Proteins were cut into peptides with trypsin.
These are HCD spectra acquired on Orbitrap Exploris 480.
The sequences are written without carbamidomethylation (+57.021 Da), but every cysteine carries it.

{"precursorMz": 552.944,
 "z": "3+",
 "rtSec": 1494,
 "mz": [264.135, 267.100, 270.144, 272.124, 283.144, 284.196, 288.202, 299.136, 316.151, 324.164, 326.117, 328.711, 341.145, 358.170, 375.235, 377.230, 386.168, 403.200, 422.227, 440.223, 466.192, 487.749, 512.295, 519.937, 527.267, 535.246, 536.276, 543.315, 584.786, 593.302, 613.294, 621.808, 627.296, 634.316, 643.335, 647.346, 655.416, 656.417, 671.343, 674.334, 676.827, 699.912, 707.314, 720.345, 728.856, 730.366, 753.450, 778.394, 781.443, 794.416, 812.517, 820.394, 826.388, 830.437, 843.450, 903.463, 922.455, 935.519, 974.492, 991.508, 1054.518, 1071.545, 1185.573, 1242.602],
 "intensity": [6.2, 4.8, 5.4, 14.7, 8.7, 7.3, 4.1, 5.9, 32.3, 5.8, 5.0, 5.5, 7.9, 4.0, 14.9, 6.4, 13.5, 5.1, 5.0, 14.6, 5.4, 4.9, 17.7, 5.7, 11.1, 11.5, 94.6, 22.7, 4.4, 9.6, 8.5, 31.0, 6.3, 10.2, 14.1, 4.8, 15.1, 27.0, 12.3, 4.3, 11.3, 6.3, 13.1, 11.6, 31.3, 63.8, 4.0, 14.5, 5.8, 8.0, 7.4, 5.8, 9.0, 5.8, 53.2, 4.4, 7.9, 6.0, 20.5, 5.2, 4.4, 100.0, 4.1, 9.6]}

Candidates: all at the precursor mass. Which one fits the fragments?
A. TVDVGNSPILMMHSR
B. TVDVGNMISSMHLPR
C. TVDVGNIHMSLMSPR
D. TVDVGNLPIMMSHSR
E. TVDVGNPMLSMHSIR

Candidate E: TVDVGNPMLSMHSIR.

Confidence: confident, 99%
Marked peaks:
ion	m/z
y2	288.202
y3	375.235
y4	512.295
y5	643.335
y6	730.366
y7	843.450
y7²⁺	422.227
y8	974.492
y8²⁺	487.749
y9	1071.545
y9²⁺	536.276
y10²⁺	593.302
y11	1242.602
y11²⁺	621.808
y12²⁺	671.343
y13²⁺	728.856
y14²⁺	778.394
b3	316.151
y9-NH3	1054.518
y9-H2O²⁺	527.267
y10-NH3²⁺	584.786
y11-NH3²⁺	613.294
y13-NH3²⁺	720.345
internal-DVG	272.124
internal-DVGN	386.168